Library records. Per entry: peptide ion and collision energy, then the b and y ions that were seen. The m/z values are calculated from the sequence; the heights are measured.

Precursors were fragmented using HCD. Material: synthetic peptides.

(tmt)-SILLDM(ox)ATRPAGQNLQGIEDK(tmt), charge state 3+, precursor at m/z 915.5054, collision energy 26
[317.202, 0.182] = b(1)
[376.276, 1.000] = y(1)
[430.286, 0.182] = b(2)
[491.303, 0.182] = y(2)
[543.370, 0.182] = b(3)
[620.345, 0.182] = y(3)
[623.855, 0.182] = b(9)++
[656.454, 0.182] = b(4)
[749.907, 0.182] = y(12)++
[771.481, 0.545] = b(5)
[790.451, 0.182] = y(5)
[827.957, 0.091] = y(13)++
[857.461, 0.182] = b(14)++
[914.003, 0.182] = b(15)++
[918.509, 0.091] = y(6)
[978.033, 0.182] = b(16)++
[987.517, 0.636] = y(16)++
[1006.543, 0.091] = b(17)++
[1045.031, 0.091] = y(17)++
[1127.607, 0.091] = b(19)++
[1158.115, 0.091] = y(19)++
[1185.120, 0.455] = b(20)++
[1498.806, 0.091] = y(12)

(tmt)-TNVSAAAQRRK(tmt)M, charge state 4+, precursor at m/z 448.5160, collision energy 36
[150.058, 0.010] = y(1)
[331.218, 0.110] = b(1)
[332.212, 0.040] = y(3)++
[363.889, 0.030] = y(7)+++
[387.568, 0.040] = y(8)+++
[416.578, 0.070] = y(9)+++
[445.261, 1.000] = b(2)
[449.601, 0.030] = y(10)+++
[487.615, 0.040] = y(11)+++
[507.316, 0.050] = y(2)
[509.811, 0.070] = y(6)++
[544.329, 0.300] = b(3)
[580.848, 0.230] = y(8)++
[624.364, 0.380] = y(9)++
[631.361, 0.050] = b(4)
[673.898, 0.060] = y(10)++
[702.398, 0.030] = b(5)
[730.919, 0.060] = y(11)++

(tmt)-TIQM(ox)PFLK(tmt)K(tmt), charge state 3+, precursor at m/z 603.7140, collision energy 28
[331.218, 0.444] = b(1)
[367.270, 0.121] = y(2)++
[376.276, 0.384] = y(1)
[423.812, 0.202] = y(3)++
[444.302, 0.323] = b(2)
[545.873, 1.000] = y(5)++
[572.361, 0.657] = b(3)
[619.391, 0.192] = y(6)++
[683.420, 0.293] = y(7)++
[717.433, 0.202] = b(8)++
[719.396, 0.283] = b(4)
[733.534, 0.141] = y(2)
[739.962, 0.252] = y(8)++
[846.618, 0.081] = y(3)

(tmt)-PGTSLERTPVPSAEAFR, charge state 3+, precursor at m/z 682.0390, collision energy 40
[175.119, 0.914] = y(1)
[322.187, 0.054] = y(2)
[384.244, 0.097] = b(2)
[389.198, 0.086] = y(7)++
[393.224, 0.409] = y(3)
[485.292, 0.118] = b(3)
[485.780, 0.237] = b(7)++
[536.303, 0.086] = b(8)++
[572.324, 0.280] = b(4)
[584.830, 0.043] = b(9)++
[593.304, 0.075] = y(5)
[615.833, 0.140] = y(11)++
[634.364, 0.280] = b(10)++
[680.336, 0.215] = y(6)
[685.408, 0.301] = b(5)
[726.406, 0.172] = b(12)++
[761.925, 0.151] = b(13)++
[777.389, 1.000] = y(7)
[780.412, 0.086] = y(14)++
[814.451, 0.312] = b(6)
[826.446, 0.473] = b(14)++
[830.936, 0.032] = y(15)++
[859.447, 0.097] = y(16)++
[861.965, 0.108] = b(15)++
[876.457, 0.140] = y(8)
[935.499, 0.280] = b(16)++
[973.510, 0.817] = y(9)
[1074.558, 0.258] = y(10)
[1267.721, 0.043] = b(10)

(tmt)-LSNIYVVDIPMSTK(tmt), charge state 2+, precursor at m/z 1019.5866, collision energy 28
[343.254, 0.210] = b(1)
[376.276, 0.160] = y(1)
[430.286, 0.090] = b(2)
[477.323, 0.090] = y(2)
[544.329, 0.200] = b(3)
[564.355, 0.120] = y(3)
[657.413, 0.360] = b(4)
[792.449, 1.000] = y(5)
[820.477, 0.320] = b(5)
[905.533, 0.610] = y(6)
[919.545, 0.410] = b(6)
[1018.613, 0.240] = b(7)
[1020.560, 0.520] = y(7)
[1119.628, 0.280] = y(8)
[1133.640, 0.660] = b(8)
[1218.697, 0.190] = y(9)
[1246.724, 0.440] = b(9)
[1381.760, 0.240] = y(10)
[1494.844, 0.040] = y(11)
[1695.919, 0.040] = y(13)

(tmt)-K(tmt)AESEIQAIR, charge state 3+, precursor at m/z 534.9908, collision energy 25
[175.119, 1.000] = y(1)
[288.203, 0.030] = y(2)
[294.218, 0.270] = b(1)++
[329.736, 0.150] = b(2)++
[359.240, 0.040] = y(3)
[394.258, 0.670] = b(3)++
[487.299, 0.060] = y(4)
[502.295, 0.600] = b(5)++
[558.837, 0.230] = b(6)++
[600.383, 0.170] = y(5)
[622.866, 0.410] = b(7)++
[658.385, 0.850] = b(8)++
[714.927, 0.530] = b(9)++
[729.425, 0.040] = y(6)
[816.457, 0.190] = y(7)
[945.500, 0.040] = y(8)

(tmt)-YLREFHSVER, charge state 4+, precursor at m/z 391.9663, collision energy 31
[175.119, 0.440] = y(1)
[202.119, 0.020] = y(3)++
[245.635, 0.030] = y(4)++
[304.162, 0.670] = y(2)
[314.164, 0.070] = y(5)++
[331.713, 0.230] = b(3)++
[359.201, 0.170] = b(6)+++
[388.212, 0.200] = b(7)+++
[393.234, 0.240] = b(1)
[396.234, 0.780] = b(4)++
[403.230, 0.500] = y(3)
[452.220, 0.010] = y(7)++
[464.249, 0.080] = b(9)+++
[469.768, 0.840] = b(5)++
[490.262, 1.000] = y(4)
[506.318, 0.080] = b(2)
[538.298, 0.420] = b(6)++
[581.814, 0.080] = b(7)++
[586.812, 0.040] = y(9)++
[627.321, 0.040] = y(5)
[791.461, 0.020] = b(4)
[938.530, 0.040] = b(5)

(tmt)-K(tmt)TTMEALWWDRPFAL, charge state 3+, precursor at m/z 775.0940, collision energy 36
[132.102, 0.042] = y(1)
[203.139, 0.042] = y(2)
[294.218, 0.062] = b(1)++
[344.742, 0.083] = b(2)++
[395.265, 0.271] = b(3)++
[447.260, 0.062] = y(4)
[460.786, 0.146] = b(4)++
[525.307, 0.875] = b(5)++
[560.825, 1.000] = b(6)++
[603.361, 0.500] = y(5)
[617.367, 0.792] = b(7)++
[710.407, 0.167] = b(8)++
[718.388, 0.229] = y(6)
[860.960, 0.125] = b(10)++
[904.468, 0.375] = y(7)
[1049.607, 0.083] = b(5)
[1090.547, 0.333] = y(8)
[1120.644, 0.167] = b(6)
[1203.631, 0.104] = y(9)
[1233.728, 0.104] = b(7)
[1274.668, 0.104] = y(10)
[1403.711, 0.083] = y(11)

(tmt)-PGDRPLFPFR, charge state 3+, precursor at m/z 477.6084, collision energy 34
[175.119, 0.590] = y(1)
[210.124, 0.030] = y(3)++
[283.658, 0.030] = y(4)++
[322.187, 0.030] = y(2)
[328.190, 1.000] = b(4)++
[384.244, 0.070] = b(2)
[388.726, 0.090] = y(6)++
[419.240, 0.430] = y(3)
[433.258, 0.130] = b(6)++
[466.777, 0.680] = y(7)++
[499.271, 0.480] = b(3)
[506.793, 0.780] = b(7)++
[552.801, 0.040] = y(9)++
[555.319, 0.200] = b(8)++
[566.309, 0.370] = y(4)
[628.853, 0.480] = b(9)++
[655.372, 0.020] = b(4)
[679.393, 0.080] = y(5)
[776.445, 0.600] = y(6)

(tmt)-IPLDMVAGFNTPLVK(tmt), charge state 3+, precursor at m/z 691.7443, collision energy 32
[343.244, 0.450] = y(4)++
[376.276, 0.380] = y(1)
[393.768, 0.060] = y(5)++
[475.344, 0.330] = y(2)
[588.428, 0.130] = y(3)
[668.418, 0.280] = b(4)
[685.481, 1.000] = y(4)
[786.529, 0.090] = y(5)
[799.459, 0.440] = b(5)
[898.527, 0.250] = b(6)
[900.572, 0.110] = y(6)
[969.564, 0.250] = b(7)
[1026.586, 0.300] = b(8)
[1173.654, 0.150] = b(9)
[1287.697, 0.080] = b(10)

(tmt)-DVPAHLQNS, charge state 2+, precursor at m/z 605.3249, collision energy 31
[106.050, 0.010] = y(1)
[220.093, 0.050] = y(2)
[345.197, 0.080] = b(1)
[348.151, 0.100] = y(3)
[375.211, 1.000] = b(5)++
[431.753, 0.310] = b(6)++
[444.266, 0.230] = b(2)
[461.235, 0.040] = y(4)
[495.782, 0.470] = b(7)++
[541.318, 0.050] = b(3)
[552.804, 0.210] = b(8)++
[598.294, 0.060] = y(5)
[612.355, 0.850] = b(4)
[749.414, 0.610] = b(5)
[766.384, 0.030] = y(7)
[862.498, 0.270] = b(6)
[990.557, 0.020] = b(7)

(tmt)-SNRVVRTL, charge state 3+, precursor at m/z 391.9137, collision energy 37
[132.102, 0.461] = y(1)
[233.150, 0.192] = y(2)
[294.177, 1.000] = b(3)++
[317.202, 0.577] = b(1)
[343.711, 0.346] = b(4)++
[389.251, 0.308] = y(3)
[393.245, 0.500] = b(5)++
[429.269, 0.077] = y(7)++
[431.245, 0.577] = b(2)
[488.319, 0.885] = y(4)
[587.388, 0.500] = y(5)

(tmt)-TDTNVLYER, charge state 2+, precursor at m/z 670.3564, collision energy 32
[175.119, 1.000] = y(1)
[304.162, 0.080] = y(2)
[331.218, 0.150] = b(1)
[446.245, 0.660] = b(2)
[467.225, 0.090] = y(3)
[547.292, 0.090] = b(3)
[580.309, 0.100] = y(4)
[661.335, 0.980] = b(4)
[679.377, 0.060] = y(5)
[760.404, 0.790] = b(5)
[793.420, 0.090] = y(6)
[873.488, 0.670] = b(6)
[894.468, 0.670] = y(7)
[1009.495, 0.200] = y(8)
[1036.551, 0.210] = b(7)
[1165.594, 0.280] = b(8)